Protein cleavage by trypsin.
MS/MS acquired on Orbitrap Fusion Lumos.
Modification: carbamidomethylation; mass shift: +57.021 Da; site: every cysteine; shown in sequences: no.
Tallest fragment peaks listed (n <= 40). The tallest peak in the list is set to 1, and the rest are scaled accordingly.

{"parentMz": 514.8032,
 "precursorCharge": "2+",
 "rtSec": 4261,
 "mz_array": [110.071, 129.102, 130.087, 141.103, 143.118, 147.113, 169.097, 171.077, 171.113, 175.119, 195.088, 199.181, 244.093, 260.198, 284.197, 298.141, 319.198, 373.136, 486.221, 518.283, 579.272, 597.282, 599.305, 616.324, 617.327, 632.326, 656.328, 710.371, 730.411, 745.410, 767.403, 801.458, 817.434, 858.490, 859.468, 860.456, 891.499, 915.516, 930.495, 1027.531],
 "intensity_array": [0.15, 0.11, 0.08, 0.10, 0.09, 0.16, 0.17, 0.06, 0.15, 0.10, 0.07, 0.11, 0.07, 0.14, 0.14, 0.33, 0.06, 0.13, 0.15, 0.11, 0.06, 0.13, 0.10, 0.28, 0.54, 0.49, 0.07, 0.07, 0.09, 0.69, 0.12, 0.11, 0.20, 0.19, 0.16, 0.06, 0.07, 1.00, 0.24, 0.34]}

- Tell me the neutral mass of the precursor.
  1027.592 Da, i.e. (m/z − 1.00728) × 2.

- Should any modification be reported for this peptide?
  The answer is no.

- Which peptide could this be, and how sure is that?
  LGLLNEEIK
Confidence in the match: 99%

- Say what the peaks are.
  129.102 is y_1-H2O, 130.087 is y_1-NH3, 143.118 is a_2, 147.113 is y_1, 171.113 is b_2, 244.093 is int NE, 260.198 is y_2, 284.197 is b_3, 373.136 is int NEE, 486.221 is int LNEE, 518.283 is y_4, 632.326 is y_5, 745.410 is y_6, 858.490 is y_7, 915.516 is y_8

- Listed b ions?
  b2 and b3.

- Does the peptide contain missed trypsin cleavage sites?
  None.